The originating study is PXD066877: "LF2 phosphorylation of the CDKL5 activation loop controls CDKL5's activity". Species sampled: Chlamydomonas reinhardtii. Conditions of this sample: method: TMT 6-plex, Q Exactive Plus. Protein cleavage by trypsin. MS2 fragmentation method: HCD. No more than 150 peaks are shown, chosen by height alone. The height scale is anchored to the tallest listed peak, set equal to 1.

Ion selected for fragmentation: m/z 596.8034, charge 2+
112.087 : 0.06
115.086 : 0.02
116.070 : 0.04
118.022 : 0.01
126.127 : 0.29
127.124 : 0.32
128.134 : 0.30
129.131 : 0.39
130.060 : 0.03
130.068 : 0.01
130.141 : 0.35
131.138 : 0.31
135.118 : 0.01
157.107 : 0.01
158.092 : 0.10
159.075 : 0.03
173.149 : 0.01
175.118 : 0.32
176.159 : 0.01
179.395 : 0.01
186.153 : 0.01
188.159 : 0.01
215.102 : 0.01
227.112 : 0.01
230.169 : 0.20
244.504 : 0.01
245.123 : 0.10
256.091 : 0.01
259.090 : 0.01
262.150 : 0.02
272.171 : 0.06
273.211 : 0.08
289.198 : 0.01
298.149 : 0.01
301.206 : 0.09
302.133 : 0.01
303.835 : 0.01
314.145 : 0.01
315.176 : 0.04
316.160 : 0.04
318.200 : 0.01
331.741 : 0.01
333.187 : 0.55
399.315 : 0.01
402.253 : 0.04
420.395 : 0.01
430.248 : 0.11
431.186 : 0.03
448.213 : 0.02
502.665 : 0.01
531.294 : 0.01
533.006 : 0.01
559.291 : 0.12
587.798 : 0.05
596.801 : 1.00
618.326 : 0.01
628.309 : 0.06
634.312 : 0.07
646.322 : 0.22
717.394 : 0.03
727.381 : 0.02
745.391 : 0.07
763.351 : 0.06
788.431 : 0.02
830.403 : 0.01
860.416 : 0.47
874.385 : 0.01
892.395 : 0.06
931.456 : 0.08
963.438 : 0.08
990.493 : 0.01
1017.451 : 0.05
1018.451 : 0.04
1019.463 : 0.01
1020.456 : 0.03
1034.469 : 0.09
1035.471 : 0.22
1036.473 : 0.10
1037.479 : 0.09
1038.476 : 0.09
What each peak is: 175.118 y1, 262.150 y2, 333.187 y3, 448.213 y4, 634.312 y6, 763.351 y7, 892.395 y8, 301.206 b1, 430.248 b2, 559.291 b3, 646.322 b4, 745.391 b5, 860.416 b6, 931.456 b7, 157.107 y1-H2O, 158.092 y1-NH3, 245.123 y2-NH3, 315.176 y3-H2O, 316.160 y3-NH3, 431.186 y4-NH3, 874.385 y8-H2O, 628.309 b4-H2O, 727.381 b5-H2O, 273.211 a1, 402.253 a2, 531.294 a3, 618.326 a4, 717.394 a5, 587.798 precursor-H2O^2, 596.801 precursor^2, 159.075 int AS, 215.102 int VD, 259.090 int EE, 302.133 int SVD, 112.087 immonium R-NH3, 230.169 tag ion, 126.127 reporter ion, 127.124 reporter ion, 128.134 reporter ion, 129.131 reporter ion, 130.141 reporter ion, 131.138 reporter ion
Candidate peptides: {"(+229.16)-AEESVDASR": "99%"}
Mods: a TMT 6/10/11-plex tag on the N-terminus; Share of listed intensity explained: 84%; Cleavages seen: 8 of 8; Protein's organism: Chlamydomonas reinhardtii; Stretches of unproven order: none